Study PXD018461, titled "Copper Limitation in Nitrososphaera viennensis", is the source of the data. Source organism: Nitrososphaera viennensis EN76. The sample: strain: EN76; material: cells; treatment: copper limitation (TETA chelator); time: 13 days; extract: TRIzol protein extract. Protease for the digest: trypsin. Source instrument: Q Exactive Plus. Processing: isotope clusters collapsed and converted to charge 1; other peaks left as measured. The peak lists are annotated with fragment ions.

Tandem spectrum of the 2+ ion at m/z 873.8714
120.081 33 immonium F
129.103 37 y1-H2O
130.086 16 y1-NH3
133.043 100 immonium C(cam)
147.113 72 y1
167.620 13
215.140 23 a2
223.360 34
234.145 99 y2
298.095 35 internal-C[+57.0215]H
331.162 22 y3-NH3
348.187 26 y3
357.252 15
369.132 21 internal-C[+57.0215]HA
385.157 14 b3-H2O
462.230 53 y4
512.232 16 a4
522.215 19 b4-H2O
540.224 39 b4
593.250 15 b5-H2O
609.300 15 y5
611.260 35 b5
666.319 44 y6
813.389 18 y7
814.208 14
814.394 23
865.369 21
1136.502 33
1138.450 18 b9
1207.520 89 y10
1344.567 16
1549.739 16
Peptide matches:
1. ELC[+57.0215]HAC[+57.0215]YFGFNNSK | 99%
Mods: carbamidomethylation on C3 and carbamidomethylation on C6 | Chemical formula: C76H107N21O23S2 | Theoretical neutral mass: 1745.7290 Da | Precursor error: -0.4 ppm | Matched intensity: 82% | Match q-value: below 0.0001 | Taxon: Nitrososphaera viennensis | Neutral mass: 1745.728 Da